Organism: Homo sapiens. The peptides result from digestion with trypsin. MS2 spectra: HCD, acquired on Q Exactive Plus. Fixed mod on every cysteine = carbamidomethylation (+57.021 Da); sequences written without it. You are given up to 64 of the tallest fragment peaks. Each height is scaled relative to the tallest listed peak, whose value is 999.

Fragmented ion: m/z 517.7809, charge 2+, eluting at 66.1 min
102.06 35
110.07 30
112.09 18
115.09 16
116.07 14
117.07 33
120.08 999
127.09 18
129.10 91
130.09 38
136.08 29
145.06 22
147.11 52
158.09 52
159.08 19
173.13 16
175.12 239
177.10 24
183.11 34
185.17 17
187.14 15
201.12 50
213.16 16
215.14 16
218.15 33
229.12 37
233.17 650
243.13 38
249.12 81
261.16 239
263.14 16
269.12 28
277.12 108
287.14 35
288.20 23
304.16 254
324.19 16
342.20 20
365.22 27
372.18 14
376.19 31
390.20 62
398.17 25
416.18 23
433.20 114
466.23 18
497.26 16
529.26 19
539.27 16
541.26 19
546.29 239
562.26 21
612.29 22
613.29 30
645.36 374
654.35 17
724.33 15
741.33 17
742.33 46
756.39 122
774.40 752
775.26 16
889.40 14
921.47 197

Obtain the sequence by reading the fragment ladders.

Precursor neutral mass is 1033.547 Da (m/z 517.7809, charge state 2+).

y ions read from the C-terminal end; the starting point is water plus a proton (19.018):
y1 175.12: +156.10 = R
y2 304.16: +129.04 = E
y3 433.20: +129.04 = E
y4 546.29: +113.09 = L/I
y5 645.36: +99.07 = V
y6 774.40: +129.04 = E
y7 921.47: +147.07 = F
From the last y ion to the whole peptide (MH+): 113.08 = L/I

b series, reading in from the N-terminus, initial value a proton (1.007):
b2 261.16: +260.15 = a mass that would fit F + L/I
b3 390.20: +129.04 = E

The peptide matched here is LFEVLEER; its mass is calculated as 1033.544 Da. The mass differences alone cannot distinguish L from I.

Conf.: confident
Annotation: imm E 102.06 | imm R-17 112.09 | imm F 120.08 | y1-17 158.09 | y1 175.12 | internal-VL-28 185.17 | internal-EV-28 201.12 | internal-VL 213.16 | internal-LE-28 215.14 | internal-EV 229.12 | a2 233.17 | internal-LE 243.13 | internal-FE-28 249.12 | b2 261.16 | internal-FE 277.12 | y2-17 287.14 | y2 304.16 | internal-EVL-18 324.19 | internal-EVL 342.20 | internal-LEE 372.18 | internal-FEV 376.19 | b3 390.20 | y3-17 416.18 | y3 433.20 | y4-17 529.26 | y4 546.29 | y5 645.36 | y6-18 756.39 | y6 774.40 | y7 921.47